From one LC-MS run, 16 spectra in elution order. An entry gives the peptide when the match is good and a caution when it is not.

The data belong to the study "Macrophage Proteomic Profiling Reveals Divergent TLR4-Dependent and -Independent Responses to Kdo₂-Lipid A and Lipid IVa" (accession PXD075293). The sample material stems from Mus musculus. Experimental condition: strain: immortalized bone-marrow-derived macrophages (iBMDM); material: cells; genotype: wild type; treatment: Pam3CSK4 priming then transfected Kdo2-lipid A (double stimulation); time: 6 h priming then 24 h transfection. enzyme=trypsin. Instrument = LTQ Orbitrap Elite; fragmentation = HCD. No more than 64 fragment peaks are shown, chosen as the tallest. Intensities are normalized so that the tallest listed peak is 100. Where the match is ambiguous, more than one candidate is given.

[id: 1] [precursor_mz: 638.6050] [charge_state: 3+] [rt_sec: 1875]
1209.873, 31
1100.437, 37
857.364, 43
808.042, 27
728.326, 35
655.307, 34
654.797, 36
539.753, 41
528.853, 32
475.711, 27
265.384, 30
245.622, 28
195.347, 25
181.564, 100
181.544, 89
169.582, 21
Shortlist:
1) EAEEM[+15.9949]TEKPEM[+15.9949]TAEEK, 90%
Modified residues: oxidation on M5 and oxidation on M11
Theoretical neutral mass: 1912.7918 Da
Error: +0.7 ppm
Protein: Cilia- and flagella-associated protein 36 (Cfap36, Q8C6E0)
Protein positions: 308-323
Explained peaks:
- y8^2+, 475.711
- y9^2+, 539.753
- y11^2+, 654.797
- y12^2+, 728.326
- y14^2+, 857.364

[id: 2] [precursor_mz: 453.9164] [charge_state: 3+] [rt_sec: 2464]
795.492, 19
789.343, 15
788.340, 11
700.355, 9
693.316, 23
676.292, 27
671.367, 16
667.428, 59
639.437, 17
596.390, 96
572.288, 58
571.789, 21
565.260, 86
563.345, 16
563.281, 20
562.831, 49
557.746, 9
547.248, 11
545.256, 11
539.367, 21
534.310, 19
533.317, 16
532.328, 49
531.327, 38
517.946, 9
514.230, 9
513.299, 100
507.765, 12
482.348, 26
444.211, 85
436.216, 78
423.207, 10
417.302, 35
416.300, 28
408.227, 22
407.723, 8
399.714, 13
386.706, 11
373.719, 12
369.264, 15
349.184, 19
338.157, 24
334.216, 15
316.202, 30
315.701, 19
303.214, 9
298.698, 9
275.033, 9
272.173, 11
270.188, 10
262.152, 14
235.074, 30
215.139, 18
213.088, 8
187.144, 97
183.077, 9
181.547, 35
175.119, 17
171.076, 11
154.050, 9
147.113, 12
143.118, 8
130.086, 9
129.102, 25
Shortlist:
1) RLVIGGAQESSSR, 99%
Modified residues: none
Theoretical neutral mass: 1358.7266 Da
Error: +0.5 ppm
Protein: Phostensin (Ppp1r18, Q8BQ30)
Protein positions: 154-166
Explained peaks:
- y1, 175.119
- y2, 262.152
- b2, 270.188
- b6^2+, 298.698
- b7^2+, 334.216
- y6-H2O^2+, 338.157
- y3, 349.184
- b3, 369.264
- y4, 436.216
- b4, 482.348
- b5, 539.367
- y5-H2O, 547.248
- y5, 565.260
- b6, 596.390
- a7, 639.437
- b7, 667.428
- y6-NH3, 676.292
- y6, 693.316
- b8, 795.492

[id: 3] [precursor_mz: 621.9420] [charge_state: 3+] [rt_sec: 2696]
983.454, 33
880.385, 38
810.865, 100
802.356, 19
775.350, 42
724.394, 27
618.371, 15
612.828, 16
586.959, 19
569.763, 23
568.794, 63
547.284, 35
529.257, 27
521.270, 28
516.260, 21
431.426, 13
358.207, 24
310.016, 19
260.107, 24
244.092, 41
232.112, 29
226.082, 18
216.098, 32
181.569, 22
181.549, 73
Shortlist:
1) NEASATHC[+57.0215]IAC[+57.0215]QYPNK, 90%
Modified residues: carbamidomethylation on C8 and carbamidomethylation on C11
Theoretical neutral mass: 1862.8040 Da
Error: +0.1 ppm
Protein: E3 SUMO-protein ligase RanBP2 (Ranbp2, Q9ERU9)
Protein positions: 1571-1586
Explained peaks:
- a2, 216.098
- b2-H2O, 226.082
- b2, 244.092
- y3, 358.207
- y4, 521.270
- y13^2+, 775.350
- y14-NH3^2+, 802.356
- y14^2+, 810.865
- y7, 880.385

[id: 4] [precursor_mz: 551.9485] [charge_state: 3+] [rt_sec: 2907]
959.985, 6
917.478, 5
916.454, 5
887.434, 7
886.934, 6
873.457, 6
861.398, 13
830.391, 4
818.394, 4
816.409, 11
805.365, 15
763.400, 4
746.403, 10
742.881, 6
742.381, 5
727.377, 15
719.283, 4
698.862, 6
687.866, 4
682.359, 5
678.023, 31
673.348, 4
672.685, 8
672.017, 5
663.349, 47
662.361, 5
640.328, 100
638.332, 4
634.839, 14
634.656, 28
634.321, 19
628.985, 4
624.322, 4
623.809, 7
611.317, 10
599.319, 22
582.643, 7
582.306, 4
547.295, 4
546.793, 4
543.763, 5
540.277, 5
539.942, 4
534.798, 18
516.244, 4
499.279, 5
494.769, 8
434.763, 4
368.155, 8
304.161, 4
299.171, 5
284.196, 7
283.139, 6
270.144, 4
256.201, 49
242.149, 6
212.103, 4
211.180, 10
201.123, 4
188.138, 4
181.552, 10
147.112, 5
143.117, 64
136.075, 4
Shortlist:
1) EAGAGAEAEAGAARPLGR, 90%
Modified residues: none
Theoretical neutral mass: 1652.8230 Da
Error: +0.4 ppm
Protein: Nuclear protein localization protein 4 homolog (Nploc4, A0A991EQV5)
Protein positions: 10-27
Explained peaks:
- b5-H2O, 368.155
- y9^2+, 434.763
- y10^2+, 499.279
- y11^2+, 534.798
- y12^2+, 599.319
- y13^2+, 634.839
- y14^2+, 663.349
- y15^2+, 698.862
- y16^2+, 727.377

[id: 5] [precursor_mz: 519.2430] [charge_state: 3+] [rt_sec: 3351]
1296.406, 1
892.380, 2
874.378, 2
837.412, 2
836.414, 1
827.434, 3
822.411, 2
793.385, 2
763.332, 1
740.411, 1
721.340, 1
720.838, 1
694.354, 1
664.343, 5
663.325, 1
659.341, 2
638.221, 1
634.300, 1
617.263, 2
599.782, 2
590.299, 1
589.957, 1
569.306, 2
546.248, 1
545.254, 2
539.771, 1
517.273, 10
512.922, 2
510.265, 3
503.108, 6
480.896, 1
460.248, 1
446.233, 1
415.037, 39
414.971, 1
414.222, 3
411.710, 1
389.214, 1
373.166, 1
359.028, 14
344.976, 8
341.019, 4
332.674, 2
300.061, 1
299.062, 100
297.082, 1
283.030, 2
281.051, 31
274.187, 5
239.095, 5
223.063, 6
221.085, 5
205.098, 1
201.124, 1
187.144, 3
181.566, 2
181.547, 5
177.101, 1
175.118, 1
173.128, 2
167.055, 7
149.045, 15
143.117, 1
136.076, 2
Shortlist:
1) EYRDAQEFGADVR, 90%
Modified residues: none
Theoretical neutral mass: 1554.7063 Da
Error: +0.6 ppm
Protein: Bromodomain-containing protein 4 (Brd4, Q9ESU6)
Protein positions: 412-424
Explained peaks:
- Y immonium, 136.076
- y1, 175.118
- y2, 274.187
- y6^2+, 332.674
- b6-H2O^2+, 373.166
- y3, 389.214
- y4, 460.248
- y5, 517.273
- y10-H2O^2+, 545.254
- b5-H2O, 617.263
- y6, 664.343
- b6, 763.332
- y7, 793.385
- b7, 892.380

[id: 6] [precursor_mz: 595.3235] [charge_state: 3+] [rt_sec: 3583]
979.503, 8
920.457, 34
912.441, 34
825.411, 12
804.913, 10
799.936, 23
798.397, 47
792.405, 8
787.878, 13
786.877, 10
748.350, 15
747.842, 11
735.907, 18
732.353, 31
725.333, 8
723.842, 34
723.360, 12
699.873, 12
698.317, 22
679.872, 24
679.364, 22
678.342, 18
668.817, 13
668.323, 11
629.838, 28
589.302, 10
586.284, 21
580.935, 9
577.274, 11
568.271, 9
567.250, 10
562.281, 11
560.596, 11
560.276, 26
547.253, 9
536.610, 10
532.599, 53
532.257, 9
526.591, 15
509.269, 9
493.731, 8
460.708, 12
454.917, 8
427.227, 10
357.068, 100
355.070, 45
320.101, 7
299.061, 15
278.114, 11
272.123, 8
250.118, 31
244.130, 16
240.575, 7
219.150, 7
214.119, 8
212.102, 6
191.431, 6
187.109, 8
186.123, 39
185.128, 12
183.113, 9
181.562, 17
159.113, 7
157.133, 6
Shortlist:
1) ANQLVLQNQLKEEEK, 90%
Modified residues: none
Theoretical neutral mass: 1782.9476 Da
Error: +0.6 ppm
Protein: BRCA1-associated protein (Brap, Q99MP8)
Protein positions: 498-512
Explained peaks:
- b4, 427.227
- y10^2+, 629.838
- y11^2+, 679.364
- y11^2+ isotope, 679.872
- y12^2+, 735.907
- y13^2+, 799.936

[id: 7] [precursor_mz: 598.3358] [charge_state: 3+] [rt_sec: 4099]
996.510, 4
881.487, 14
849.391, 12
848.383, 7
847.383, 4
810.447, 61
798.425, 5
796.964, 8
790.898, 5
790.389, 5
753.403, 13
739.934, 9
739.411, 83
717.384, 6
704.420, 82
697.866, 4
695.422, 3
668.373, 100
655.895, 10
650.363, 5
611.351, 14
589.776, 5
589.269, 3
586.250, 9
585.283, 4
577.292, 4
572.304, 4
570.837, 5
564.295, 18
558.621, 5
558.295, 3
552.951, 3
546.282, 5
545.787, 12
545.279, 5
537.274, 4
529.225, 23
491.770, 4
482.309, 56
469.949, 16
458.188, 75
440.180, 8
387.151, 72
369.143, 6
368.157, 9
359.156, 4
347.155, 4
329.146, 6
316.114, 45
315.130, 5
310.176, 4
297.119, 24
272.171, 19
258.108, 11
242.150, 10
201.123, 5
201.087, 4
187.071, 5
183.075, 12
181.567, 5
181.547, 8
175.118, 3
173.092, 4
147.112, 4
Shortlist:
1) EANAPGLTSGPRPLALTK, 90%
Modified residues: none
Theoretical neutral mass: 1791.9843 Da
Error: +0.7 ppm
Protein: Formylglycine-generating enzyme (Sumf1, Q8R0F3)
Protein positions: 71-88
Explained peaks:
- y1, 147.112
- a2, 173.092
- b2-H2O, 183.075
- b2, 201.087
- b3-H2O, 297.119
- b3, 315.130
- b4-H2O, 368.157
- b4-NH3, 369.143
- y11^2+, 570.837
- y13^2+, 655.895
- y14-H2O^2+, 695.422
- y14^2+, 704.420
- y15^2+, 739.934
- y16^2+, 796.964

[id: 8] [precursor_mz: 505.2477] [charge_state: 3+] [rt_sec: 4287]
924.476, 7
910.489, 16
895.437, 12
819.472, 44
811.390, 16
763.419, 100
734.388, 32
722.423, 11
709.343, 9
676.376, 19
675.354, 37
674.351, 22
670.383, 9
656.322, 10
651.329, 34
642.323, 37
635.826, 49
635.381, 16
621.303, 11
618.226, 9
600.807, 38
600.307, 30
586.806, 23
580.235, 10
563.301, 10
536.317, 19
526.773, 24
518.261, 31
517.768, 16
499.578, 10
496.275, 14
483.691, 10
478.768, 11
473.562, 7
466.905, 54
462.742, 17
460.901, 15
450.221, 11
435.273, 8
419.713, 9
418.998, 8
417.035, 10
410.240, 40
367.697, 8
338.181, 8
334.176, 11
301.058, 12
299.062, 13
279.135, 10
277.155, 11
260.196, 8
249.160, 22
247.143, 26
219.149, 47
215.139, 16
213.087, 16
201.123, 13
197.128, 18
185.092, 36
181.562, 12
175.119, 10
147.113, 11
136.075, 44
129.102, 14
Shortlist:
1) DPESEHPSVTLFR, 99%
Modified residues: none
Theoretical neutral mass: 1512.7209 Da
Error: +0.3 ppm
Protein: Aminoacylase-1 (Acy1, Q99JW2)
Protein positions: 5-17
Explained peaks:
- y1, 175.119
- a2, 185.092
- b2, 213.087
- y7^2+, 410.240
- y3, 435.273
- y12^3+, 466.905
- y8^2+, 478.768
- parent-NH3^3+, 499.578
- y4, 536.317
- PESEH internal, 580.235
- y10^2+, 586.806
- y5, 635.381
- y11-H2O^2+, 642.323
- y11^2+, 651.329
- y6, 722.423
- y7, 819.472

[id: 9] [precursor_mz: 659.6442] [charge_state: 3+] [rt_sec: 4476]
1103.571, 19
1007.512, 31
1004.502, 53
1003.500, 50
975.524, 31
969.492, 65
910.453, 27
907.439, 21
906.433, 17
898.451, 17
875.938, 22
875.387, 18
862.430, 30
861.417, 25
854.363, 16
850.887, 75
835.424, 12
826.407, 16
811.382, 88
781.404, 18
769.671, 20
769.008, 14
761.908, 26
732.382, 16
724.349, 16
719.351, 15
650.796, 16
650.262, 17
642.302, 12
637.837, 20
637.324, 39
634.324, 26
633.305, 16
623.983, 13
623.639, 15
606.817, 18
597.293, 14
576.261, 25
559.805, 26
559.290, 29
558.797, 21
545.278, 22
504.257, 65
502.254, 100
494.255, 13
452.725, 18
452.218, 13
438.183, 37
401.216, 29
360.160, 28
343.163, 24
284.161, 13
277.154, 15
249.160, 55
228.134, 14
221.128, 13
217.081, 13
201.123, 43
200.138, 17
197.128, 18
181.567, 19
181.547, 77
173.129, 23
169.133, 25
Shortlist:
1) YIANLGHGLYPDM[+15.9949]DPER, 90%
Modified residues: oxidation on M13
Theoretical neutral mass: 1975.9098 Da
Error: +0.5 ppm
Protein: Uroporphyrinogen decarboxylase (Urod, P70697)
Protein positions: 333-349
Explained peaks:
- a2, 249.160
- b2, 277.154
- y3, 401.216
- y7^2+, 438.183
- y9^2+, 576.261
- b8, 826.407
- y15^2+, 850.887
- y16^2+, 907.439
Probable co-eluting peptide: LWAHVYAGAPVSSPEYTK (3+), giving y5 637.324, y7 811.382, y8 910.453, b9 969.492, y9 1007.512

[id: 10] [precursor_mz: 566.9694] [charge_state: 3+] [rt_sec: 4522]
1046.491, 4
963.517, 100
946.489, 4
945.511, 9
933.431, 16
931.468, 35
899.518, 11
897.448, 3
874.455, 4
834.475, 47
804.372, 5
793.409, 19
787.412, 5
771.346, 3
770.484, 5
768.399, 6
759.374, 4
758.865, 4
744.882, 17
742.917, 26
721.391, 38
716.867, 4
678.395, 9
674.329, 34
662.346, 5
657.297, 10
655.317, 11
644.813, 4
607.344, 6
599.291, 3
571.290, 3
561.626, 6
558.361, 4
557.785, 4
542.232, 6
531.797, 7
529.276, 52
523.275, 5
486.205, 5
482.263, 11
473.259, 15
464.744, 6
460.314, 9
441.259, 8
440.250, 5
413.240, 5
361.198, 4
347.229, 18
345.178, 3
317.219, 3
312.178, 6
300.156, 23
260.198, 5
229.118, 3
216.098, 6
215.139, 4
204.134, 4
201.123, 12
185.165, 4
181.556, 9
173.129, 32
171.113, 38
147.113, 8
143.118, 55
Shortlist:
1) IPGTDRFPGINENLR, 60%
Explained peaks:
- y14^3+, 529.276
- y13^2+, 744.882
- b7, 787.412
- y14^2+, 793.409
Probable co-eluting peptide: AVELNM[+15.9949]ISLK (2+), giving y1 147.113, b2 171.113, y2 260.198, b3 300.156, y3 347.229, b4 413.240, y4 460.314, y6 721.391, y7 834.475, y8 963.517

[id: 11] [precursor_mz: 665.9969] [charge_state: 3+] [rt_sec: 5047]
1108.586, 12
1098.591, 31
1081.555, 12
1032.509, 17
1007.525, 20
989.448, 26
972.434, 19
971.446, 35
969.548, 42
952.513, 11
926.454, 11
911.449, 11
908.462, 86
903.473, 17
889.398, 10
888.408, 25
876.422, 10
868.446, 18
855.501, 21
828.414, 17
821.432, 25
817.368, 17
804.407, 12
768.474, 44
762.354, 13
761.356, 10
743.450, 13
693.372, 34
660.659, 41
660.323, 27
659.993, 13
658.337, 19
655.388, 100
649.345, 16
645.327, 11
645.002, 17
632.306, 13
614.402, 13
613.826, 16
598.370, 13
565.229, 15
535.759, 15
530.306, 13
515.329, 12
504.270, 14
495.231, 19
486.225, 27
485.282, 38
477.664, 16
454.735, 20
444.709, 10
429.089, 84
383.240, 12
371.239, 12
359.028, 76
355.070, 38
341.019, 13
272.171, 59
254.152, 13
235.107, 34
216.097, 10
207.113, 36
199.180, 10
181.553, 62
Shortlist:
1) NM[+15.9949]FHATVATVSQYFHVK, 99%
Modified residues: oxidation on M2
Theoretical neutral mass: 1994.9673 Da
Error: +0.8 ppm
Explained peaks:
- y3, 383.240
- b8^2+, 444.709
- y7^2+, 454.735
- b9-H2O^2+, 486.225
- b9^2+, 495.231
- y8^2+, 504.270
- y4, 530.306
- b10-H2O^2+, 535.759
- parent-H2O^3+, 659.993
- parent-NH3^3+, 660.323
- parent-NH3^3+ isotope, 660.659
- y5, 693.372
- y6-NH3, 804.407
- b7, 817.368
- y6, 821.432
- b8, 888.408
- y7, 908.462
- b9-H2O, 971.446
- b9-NH3, 972.434
- b9, 989.448
- y8, 1007.525
- y9, 1108.586
Probable co-eluting peptide: SFENSLGINVPR (2+), giving b2 235.107, y2 272.171, y3 371.239, y4 485.282, b5 565.229, y5 598.370, y6 655.388, y7 768.474, y8 855.501, y9 969.548, y10 1098.591

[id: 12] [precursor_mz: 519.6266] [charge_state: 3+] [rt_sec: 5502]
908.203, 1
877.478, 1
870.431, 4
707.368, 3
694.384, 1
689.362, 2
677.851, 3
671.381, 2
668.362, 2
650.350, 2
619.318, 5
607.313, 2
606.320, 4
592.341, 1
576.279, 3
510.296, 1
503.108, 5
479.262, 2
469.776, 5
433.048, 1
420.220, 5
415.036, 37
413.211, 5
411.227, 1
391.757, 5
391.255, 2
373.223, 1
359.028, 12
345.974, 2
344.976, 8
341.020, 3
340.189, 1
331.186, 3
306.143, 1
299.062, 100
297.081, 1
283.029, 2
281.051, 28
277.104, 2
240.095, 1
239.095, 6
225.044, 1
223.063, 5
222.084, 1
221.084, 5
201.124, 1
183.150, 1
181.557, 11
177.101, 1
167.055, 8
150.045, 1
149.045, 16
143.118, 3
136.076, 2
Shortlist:
1) AVPLEAVTGLSVTSGR, 90%
Modified residues: none
Theoretical neutral mass: 1555.8570 Da
Error: +0.6 ppm
Protein: Unconventional myosin-Ig (Myo1g, Q5SUA5)
Protein positions: 916-931
Explained peaks:
- a2, 143.118
- y4, 420.220
- b5, 510.296
- y6, 606.320
- y9, 877.478

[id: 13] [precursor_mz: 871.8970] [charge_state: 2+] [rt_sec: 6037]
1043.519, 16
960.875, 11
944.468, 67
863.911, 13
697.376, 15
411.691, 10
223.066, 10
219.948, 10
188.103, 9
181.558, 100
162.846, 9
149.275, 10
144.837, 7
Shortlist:
1) DNSYGYVPLLEDSDR, 60%
Explained peaks:
- y8, 944.468
- y9, 1043.519

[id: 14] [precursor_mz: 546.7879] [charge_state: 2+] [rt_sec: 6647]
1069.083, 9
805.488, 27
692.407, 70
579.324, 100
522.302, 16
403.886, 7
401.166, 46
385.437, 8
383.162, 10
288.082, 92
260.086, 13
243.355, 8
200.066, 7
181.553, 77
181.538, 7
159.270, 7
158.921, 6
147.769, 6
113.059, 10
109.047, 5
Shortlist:
1) AAEELQYLR, 90%
Modified residues: none
Theoretical neutral mass: 1091.5611 Da
Error: +0.1 ppm
Protein: Sorting nexin-13 (Snx13, Q6PHS6)
Protein positions: 310-318
Explained peaks:
- b4-H2O, 383.162
- b4, 401.166
- y4, 579.324
- y5, 692.407

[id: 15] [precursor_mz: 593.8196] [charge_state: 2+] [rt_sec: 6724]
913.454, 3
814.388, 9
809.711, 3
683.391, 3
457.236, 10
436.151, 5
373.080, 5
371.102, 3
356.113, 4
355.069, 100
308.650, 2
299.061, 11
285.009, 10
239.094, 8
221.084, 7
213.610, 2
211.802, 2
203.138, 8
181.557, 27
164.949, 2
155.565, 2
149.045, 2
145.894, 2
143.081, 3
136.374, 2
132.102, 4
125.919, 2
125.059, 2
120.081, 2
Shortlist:
1) NTIQEEVVAAL, 90%
Modified residues: none
Theoretical neutral mass: 1185.6241 Da
Error: +0.4 ppm
Protein: Sialoadhesin (Siglec1, Q62230)
Protein positions: 1685-1695
Explained peaks:
- y1, 132.102
- y2, 203.138
- b4, 457.236
- b7, 814.388
- b8, 913.454

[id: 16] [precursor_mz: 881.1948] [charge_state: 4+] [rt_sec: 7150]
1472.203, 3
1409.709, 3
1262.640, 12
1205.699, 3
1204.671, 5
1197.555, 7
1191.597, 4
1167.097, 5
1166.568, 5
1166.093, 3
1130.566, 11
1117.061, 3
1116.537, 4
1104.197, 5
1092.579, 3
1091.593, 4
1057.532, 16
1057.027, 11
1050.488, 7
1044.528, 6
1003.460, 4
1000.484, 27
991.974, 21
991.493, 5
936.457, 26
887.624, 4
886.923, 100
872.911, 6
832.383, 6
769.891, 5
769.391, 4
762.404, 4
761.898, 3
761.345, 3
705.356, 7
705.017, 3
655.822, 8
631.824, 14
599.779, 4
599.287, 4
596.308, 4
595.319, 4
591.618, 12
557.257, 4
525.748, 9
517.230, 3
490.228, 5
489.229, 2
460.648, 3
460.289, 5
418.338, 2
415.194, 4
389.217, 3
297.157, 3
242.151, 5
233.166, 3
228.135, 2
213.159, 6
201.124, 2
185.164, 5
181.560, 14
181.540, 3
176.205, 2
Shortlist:
1) VLPAQATEYAFAFIQVPQDEDARTDAVDSVVR, 90%
Modified residues: none
Theoretical neutral mass: 3520.7474 Da
Error: +0.8 ppm
Protein: Staphylococcal nuclease domain-containing protein 1 (Snd1, Q78PY7)
Protein positions: 788-819
Explained peaks:
- a2, 185.164
- b2, 213.159
- QV internal, 228.135
- IQ internal, 242.151
- PAQ internal, 297.157
- FIQ internal, 389.217
- y4, 460.289
- y16^3+, 591.618
- y19^3+, 705.017
- y19^3+ isotope, 705.356
- y16^2+, 886.923
- y17^2+, 936.457
- y18-H2O^2+, 991.493
- y18-NH3^2+, 991.974
- y18^2+, 1000.484
- b10, 1044.528
- y19^2+, 1057.027
- y19^2+ isotope, 1057.532
- y20^2+, 1130.566
- y21^2+, 1166.093
- b11, 1191.597
- b12, 1262.640
- b13, 1409.709